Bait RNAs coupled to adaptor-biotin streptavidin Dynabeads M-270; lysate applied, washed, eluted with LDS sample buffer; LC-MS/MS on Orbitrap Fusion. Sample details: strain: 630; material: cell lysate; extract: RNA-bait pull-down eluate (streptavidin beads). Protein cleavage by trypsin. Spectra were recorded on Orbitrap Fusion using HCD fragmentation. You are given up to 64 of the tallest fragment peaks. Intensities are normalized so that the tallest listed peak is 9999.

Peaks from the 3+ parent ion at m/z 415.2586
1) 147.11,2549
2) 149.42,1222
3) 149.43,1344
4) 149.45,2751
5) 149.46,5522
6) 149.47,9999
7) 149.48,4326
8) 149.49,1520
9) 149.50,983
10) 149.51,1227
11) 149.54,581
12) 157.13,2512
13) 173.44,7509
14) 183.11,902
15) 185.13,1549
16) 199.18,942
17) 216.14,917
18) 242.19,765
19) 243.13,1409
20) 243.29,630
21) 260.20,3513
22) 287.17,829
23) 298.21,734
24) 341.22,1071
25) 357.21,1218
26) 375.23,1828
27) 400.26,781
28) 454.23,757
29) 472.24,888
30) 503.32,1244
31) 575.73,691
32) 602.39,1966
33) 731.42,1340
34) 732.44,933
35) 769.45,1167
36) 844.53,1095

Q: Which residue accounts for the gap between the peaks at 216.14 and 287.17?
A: For a gap of 71.03, the match is alanine (A), with residue mass 71.04.

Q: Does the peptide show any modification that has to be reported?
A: No, there is none to report.

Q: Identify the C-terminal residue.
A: That is lysine (K).

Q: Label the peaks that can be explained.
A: y1 = 147.11; y2 = 260.20; y3 = 375.23; y4 = 503.32; y5 = 602.39; y6 = 731.42; y7 = 844.53; b2 = 216.14; b3 = 287.17; b4 = 400.26; y2-H2O = 242.19; y3-H2O = 357.21; int ALI = 298.21; int EVKD = 472.24

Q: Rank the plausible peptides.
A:
1) SKALIEVKDLK - 99%

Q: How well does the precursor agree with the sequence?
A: Computed m/z 415.2589, giving -0.6 ppm error.